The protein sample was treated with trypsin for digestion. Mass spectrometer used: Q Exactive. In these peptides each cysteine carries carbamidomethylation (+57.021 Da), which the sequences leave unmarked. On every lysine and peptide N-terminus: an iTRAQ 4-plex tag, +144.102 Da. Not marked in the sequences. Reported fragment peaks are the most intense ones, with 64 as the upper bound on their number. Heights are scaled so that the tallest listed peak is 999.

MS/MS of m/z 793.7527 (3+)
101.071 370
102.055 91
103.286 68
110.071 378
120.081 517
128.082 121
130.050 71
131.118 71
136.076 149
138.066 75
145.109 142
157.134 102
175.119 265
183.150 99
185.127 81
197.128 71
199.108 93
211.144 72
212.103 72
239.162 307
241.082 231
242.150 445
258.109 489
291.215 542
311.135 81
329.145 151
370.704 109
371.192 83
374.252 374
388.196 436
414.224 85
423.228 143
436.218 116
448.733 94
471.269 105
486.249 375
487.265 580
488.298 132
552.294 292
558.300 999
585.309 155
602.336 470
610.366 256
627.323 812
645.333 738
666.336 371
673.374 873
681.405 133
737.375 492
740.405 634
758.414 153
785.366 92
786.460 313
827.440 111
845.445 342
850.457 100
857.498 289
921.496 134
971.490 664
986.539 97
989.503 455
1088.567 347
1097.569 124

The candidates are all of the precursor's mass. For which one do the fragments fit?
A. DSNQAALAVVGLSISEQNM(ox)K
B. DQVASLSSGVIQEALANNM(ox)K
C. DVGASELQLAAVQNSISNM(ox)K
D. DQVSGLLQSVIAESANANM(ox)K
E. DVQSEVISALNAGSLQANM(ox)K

Answer: B

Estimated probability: 99%
Peak annotations: 291.215 -> y1; 552.294 -> y3; 666.336 -> y4; 737.375 -> y5; 850.457 -> y6; 921.496 -> y7; 388.196 -> b2; 487.265 -> b3; 558.300 -> b4; 645.333 -> b5; 758.414 -> b6; 845.445 -> b7; 989.503 -> b9; 1088.567 -> b10; 374.252 -> y2-CH4SO; 488.298 -> y3-CH4SO; 602.336 -> y4-CH4SO; 673.374 -> y5-CH4SO; 786.460 -> y6-CH4SO; 857.498 -> y7-CH4SO; 986.539 -> y8-CH4SO; 627.323 -> b5-H2O; 740.405 -> b6-H2O; 827.440 -> b7-H2O; 971.490 -> b9-H2O; 157.134 -> internal AL-CO; 185.127 -> internal AL; 242.150 -> internal IQ; 258.109 -> internal QE; 311.135 -> internal QEA-H2O; 329.145 -> internal QEA; 371.192 -> internal IQE; 101.071 -> immonium Q; 102.055 -> immonium E; 145.109 -> tag ion